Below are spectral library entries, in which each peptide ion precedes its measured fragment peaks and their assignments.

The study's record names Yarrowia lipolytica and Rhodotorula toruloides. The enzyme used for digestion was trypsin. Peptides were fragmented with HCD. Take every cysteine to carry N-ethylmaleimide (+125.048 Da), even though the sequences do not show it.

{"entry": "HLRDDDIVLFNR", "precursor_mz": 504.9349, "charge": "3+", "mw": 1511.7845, "peak_list": [[110.07, 128, "H immonium"], [120.08, 208, "F immonium"], [129.07, 25], [129.10, 71], [130.09, 44], [136.08, 275], [147.11, 75], [148.22, 58], [148.23, 28], [166.09, 187], [175.12, 76, "y1"], [178.32, 29], [185.16, 41, "int(IV-CO)"], [201.12, 38], [213.16, 26, "int(IV)"], [240.10, 31], [261.64, 26, "b4 2+"], [275.16, 42, "y4 2+"], [289.16, 46, "y2"], [293.11, 40], [319.16, 151, "b5 2+"], [321.11, 198], [329.15, 89], [365.53, 32], [376.67, 999, "b6 2+"], [392.14, 86], [419.21, 138], [433.21, 360, "b7 2+"], [434.19, 194], [436.23, 367, "y3"], [468.75, 61], [477.24, 29], [482.75, 256, "b8 2+"], [495.78, 33], [498.93, 30, "parent-H2O 3+"], [508.29, 30], [525.31, 26], [539.29, 82, "b9 2+"], [549.31, 673, "y4"], [569.30, 38], [574.30, 49], [574.79, 77], [578.31, 30], [579.33, 66], [583.31, 66], [583.80, 28], [592.31, 65], [615.28, 30], [631.83, 64, "y10 2+"], [648.38, 341, "y5"], [650.84, 45], [659.84, 35], [673.84, 61], [688.37, 265, "y11 2+"], [708.31, 31], [752.33, 282, "b6"], [761.47, 109, "y6"], [810.46, 42], [848.39, 27, "b7-NH3"], [850.44, 55], [865.42, 358, "b7"], [876.49, 73, "y7"], [926.50, 31], [964.48, 163, "b8"]]}
Chance of being right: 0.99

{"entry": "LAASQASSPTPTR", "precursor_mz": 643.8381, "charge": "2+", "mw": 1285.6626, "peak_list": [[157.13, 216, "a2"], [159.08, 56, "int(AS)"], [175.12, 47, "y1"], [178.31, 36], [178.33, 34], [185.13, 510, "b2"], [211.14, 33], [216.10, 78, "int(SQ)"], [256.17, 246, "b3"], [269.12, 42, "int(ASQ-H2O)"], [287.13, 95, "int(ASQ)"], [325.19, 69, "b4-H2O"], [343.20, 103, "b4"], [358.17, 86, "int(AASQ)"], [360.22, 50], [363.21, 56], [373.22, 223, "y3"], [382.21, 52], [400.22, 33], [429.21, 43], [431.24, 45], [434.25, 33], [443.26, 33], [453.24, 90, "b5-H2O"], [463.74, 60, "y9-H2O 2+"], [465.23, 46], [471.26, 142, "b5"], [472.74, 68, "y9 2+"], [474.27, 46, "y4"], [507.25, 80, "y10-H2O 2+"], [514.30, 32, "a6"], [516.26, 56, "y10 2+"], [524.28, 51, "b6-H2O"], [533.76, 41], [542.29, 136, "b6"], [542.77, 121, "y11-H2O 2+"], [551.78, 114, "y11 2+"], [571.32, 599, "y5"], [578.29, 35, "y12-H2O 2+"], [587.29, 55, "y12 2+"], [611.31, 65, "b7-H2O"], [625.83, 100], [626.31, 45], [629.32, 40, "b7"], [634.83, 181, "parent-H2O 2+"], [635.32, 37, "parent-NH3 2+"], [658.35, 479, "y6"], [698.35, 52, "b8-H2O"], [709.36, 34], [716.36, 34, "b8"], [727.37, 39, "y7-H2O"], [745.38, 978, "y7"], [798.41, 42, "y8-H2O"], [816.42, 999, "y8"], [896.45, 32, "b10-H2O"], [914.45, 33, "b10"], [926.48, 32], [927.45, 50, "y9-NH3"], [944.48, 466, "y9"], [1013.49, 35, "y10-H2O"], [1031.51, 574, "y10"], [1085.52, 42, "y11-NH3"], [1102.55, 517, "y11"], [1173.58, 91, "y12"]]}
Chance of being right: 0.99